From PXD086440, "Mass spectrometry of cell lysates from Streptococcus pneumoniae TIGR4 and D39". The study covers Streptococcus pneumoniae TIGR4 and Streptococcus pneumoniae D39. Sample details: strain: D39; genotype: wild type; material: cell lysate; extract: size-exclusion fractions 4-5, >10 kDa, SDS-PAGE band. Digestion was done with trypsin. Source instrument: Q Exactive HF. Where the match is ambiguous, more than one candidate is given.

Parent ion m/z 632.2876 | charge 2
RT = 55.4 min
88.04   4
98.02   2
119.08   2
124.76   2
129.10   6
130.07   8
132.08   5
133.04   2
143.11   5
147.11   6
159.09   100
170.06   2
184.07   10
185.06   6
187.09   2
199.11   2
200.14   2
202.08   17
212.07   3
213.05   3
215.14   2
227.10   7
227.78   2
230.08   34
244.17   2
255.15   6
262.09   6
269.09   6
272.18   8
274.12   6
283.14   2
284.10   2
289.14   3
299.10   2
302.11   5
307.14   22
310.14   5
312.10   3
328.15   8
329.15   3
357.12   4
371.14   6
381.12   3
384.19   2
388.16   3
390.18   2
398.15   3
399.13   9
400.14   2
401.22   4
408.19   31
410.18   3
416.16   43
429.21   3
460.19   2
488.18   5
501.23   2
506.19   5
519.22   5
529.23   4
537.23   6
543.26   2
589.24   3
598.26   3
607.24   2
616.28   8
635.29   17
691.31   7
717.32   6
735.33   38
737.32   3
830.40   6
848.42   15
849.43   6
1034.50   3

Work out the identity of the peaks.
147.11 y1 +K
307.14 y2 +C[+57.0215]
408.19 y3 +T
735.33 y6 +TPE
848.42 y7 +L
1034.50 y8 +W
230.08 b2 +ND
416.16 b3 +W
129.10 y1-H2O
390.18 y3-H2O
519.22 y4-H2O
616.28 y5-H2O
717.32 y6-H2O
830.40 y7-H2O
212.07 b2-H2O
213.05 b2-NH3
398.15 b3-H2O
399.13 b3-NH3
202.08 a2
388.16 a3
199.11 int TP
227.10 int PE
262.09 int TC[+57.0215]
274.12 int DW-CO
302.11 int DW
310.14 int TPE-H2O
328.15 int TPE
401.22 int WLT
88.04 D immonium
133.04 C(cam) immonium
159.09 W immonium

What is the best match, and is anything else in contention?
NDWLTPETC[+57.0215]K
Probability: 0.99
Alternatives: nothing close

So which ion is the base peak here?
m/z 159.09 is due to W immonium, that is, the immonium ion of tryptophan.

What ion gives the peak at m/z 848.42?
The peak at m/z 848.42 belongs to y7, i.e. the last 7 residues (LTPETCK), charge 1+.

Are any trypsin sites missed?
No missed cleavages.

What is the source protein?
Endopeptidase O (pepO, A0A0H2ZQ35, Streptococcus pneumoniae), residues 358 to 367.